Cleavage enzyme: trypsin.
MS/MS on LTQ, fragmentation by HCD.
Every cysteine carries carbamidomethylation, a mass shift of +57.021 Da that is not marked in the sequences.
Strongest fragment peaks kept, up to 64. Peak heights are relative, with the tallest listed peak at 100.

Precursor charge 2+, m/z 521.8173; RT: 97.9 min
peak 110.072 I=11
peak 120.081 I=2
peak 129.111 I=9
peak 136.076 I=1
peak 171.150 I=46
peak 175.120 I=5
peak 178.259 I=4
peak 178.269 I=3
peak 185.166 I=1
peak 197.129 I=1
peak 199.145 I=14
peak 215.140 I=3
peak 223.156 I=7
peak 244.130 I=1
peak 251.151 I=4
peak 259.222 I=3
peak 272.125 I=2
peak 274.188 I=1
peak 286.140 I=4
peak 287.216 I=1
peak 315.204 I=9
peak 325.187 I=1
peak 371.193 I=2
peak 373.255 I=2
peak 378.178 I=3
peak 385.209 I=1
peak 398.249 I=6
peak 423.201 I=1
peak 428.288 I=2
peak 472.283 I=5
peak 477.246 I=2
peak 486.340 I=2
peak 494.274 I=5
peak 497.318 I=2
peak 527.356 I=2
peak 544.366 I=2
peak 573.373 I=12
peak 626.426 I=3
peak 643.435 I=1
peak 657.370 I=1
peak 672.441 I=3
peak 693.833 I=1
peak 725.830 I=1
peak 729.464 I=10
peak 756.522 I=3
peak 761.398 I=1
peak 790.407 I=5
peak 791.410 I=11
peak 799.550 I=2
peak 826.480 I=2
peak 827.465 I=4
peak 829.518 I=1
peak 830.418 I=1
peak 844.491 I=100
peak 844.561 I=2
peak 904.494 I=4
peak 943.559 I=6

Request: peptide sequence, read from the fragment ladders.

Precursor neutral mass is 1041.620 Da (m/z 521.8173, charge state 2+).

Reading the y ions from the C-terminus, with water plus a proton (19.018) as the start:
y1 175.120: +156.102 = R
y2 274.188: +99.068 = V
y3 373.255: +99.067 = V
y4 486.340: +113.085 = L/I
y5 573.373: +87.033 = S
y6 672.441: +99.068 = V
y7 729.464: +57.023 = G
y8 844.491: +115.027 = possibly D
y9 943.559: +99.068 = V
Taking the last y ion from MH+ leaves 99.07 = V

b series | from N-terminus | start H+ (1.007):
b2 199.145: +198.138 = possibly V + V
b4 371.193: +172.048 = a gap, perhaps D + G

Sequence with mass gaps: VV[115.027 Da]GVSLVVR. L = Leu or Ile.

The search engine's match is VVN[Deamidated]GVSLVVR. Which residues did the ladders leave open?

115.027: N[Deamidated], 115.027 by calculation
Calculated mass 1041.618 Da; observed 1041.620 Da.

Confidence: 0.99
Fragment assignments: y8 844.491, a2 171.150, b2 199.145, y5 573.373, y7 729.464, y9 943.559, y1 175.120, y9^2 472.283, y8-NH3 827.465, y6 672.441, y8-H2O 826.480, internal VN[Deamidated]G 272.125, b4 371.193, y4 486.340, y3 373.255, y2 274.188, internal GVS 244.130